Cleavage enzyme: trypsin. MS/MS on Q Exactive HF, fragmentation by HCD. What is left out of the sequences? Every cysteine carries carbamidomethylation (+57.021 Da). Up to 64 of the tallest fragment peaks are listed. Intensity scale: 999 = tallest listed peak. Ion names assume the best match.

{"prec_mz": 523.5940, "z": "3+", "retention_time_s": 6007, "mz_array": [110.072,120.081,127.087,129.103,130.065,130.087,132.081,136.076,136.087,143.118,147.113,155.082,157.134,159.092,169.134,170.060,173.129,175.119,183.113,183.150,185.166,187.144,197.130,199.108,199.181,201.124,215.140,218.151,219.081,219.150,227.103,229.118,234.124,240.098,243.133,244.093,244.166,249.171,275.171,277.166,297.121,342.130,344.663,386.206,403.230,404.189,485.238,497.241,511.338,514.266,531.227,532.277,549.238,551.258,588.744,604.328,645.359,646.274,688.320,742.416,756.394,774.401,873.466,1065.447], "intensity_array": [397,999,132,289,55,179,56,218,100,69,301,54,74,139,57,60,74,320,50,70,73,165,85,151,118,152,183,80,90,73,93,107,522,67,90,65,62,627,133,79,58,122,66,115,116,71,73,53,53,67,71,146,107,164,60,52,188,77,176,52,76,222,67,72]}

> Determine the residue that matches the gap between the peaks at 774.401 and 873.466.
The residue matching the gap of 99.065 is valine (V), residue mass 99.068.

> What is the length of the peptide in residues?
A total of 15 residues.

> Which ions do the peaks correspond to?
120.081 is F immonium | 129.103 is y1-H2O | 130.087 is y1-NH3 | 147.113 is y1 | 155.082 is b2-CH4SO | 201.124 is y2-NH3 | 218.151 is y2 | 219.081 is b2 | 275.171 is y3 | 386.206 is y4-NH3 | 403.230 is y4 | 485.238 is b6-CH4SO | 514.266 is y5-H2O | 531.227 is b6-H2O | 532.277 is y5 | 549.238 is b6 | 645.359 is y6 | 756.394 is y7-H2O | 774.401 is y7 | 873.466 is y8

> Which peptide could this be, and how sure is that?
M[+15.9949]ASTAAFVELEQGAK
Estimated confidence: 0.99

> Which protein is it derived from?
Methionine--tRNA ligase, cytoplasmic (mars-1, Q20970, Caenorhabditis elegans), residues 624 to 638.